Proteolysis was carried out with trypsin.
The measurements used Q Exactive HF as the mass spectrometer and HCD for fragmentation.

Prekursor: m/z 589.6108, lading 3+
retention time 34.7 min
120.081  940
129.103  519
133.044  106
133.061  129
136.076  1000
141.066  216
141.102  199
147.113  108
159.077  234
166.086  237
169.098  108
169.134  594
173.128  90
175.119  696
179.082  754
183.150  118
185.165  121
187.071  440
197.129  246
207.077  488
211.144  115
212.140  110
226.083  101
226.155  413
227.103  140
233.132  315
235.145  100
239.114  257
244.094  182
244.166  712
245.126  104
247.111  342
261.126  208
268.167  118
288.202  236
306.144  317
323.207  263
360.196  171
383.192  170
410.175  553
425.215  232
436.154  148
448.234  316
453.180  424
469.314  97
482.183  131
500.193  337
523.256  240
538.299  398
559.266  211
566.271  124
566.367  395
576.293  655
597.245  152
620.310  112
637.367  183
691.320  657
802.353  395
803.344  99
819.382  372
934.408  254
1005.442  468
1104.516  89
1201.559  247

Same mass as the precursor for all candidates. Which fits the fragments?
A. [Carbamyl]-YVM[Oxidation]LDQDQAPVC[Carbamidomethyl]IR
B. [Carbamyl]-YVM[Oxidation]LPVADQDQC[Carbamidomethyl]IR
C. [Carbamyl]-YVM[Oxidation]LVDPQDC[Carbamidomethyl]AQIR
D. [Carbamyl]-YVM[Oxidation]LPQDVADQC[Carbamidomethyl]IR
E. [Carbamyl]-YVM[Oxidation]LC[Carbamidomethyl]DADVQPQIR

Answer: B
Matching the b and y ions to the spectrum gives 8 for A, 14 for B, 7 for C, 11 for D and 7 for E.

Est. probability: 90%
Assignments: 175.12 y1 +R; 288.20 y2 +I; 448.23 y3 +C[Carbamidomethyl]; 576.29 y4 +Q; 691.32 y5 +D; 819.38 y6 +Q; 934.41 y7 +D; 1005.44 y8 +A; 1104.52 y9 +V; 1201.56 y10 +P; 207.08 b1 +[Carbamyl]-Y; 306.14 b2 +V; 453.18 b3 +M[Oxidation]; 566.27 b4 +L; 559.27 y4-NH3; 802.35 y6-NH3; 179.08 a1; 159.08 internal AD-CO; 169.13 internal PV-CO; 183.15 internal LP-CO; 187.07 internal AD; 197.13 internal PV; 211.14 internal LP; 233.13 internal M[Oxidation]L-CO; 244.09 internal DQ; 247.11 internal VM[Oxidation]; 261.13 internal M[Oxidation]L; 268.17 internal PVA; 360.20 internal VM[Oxidation]L; 383.19 internal PVAD; 133.04 immonium C(cam); 136.08 immonium Y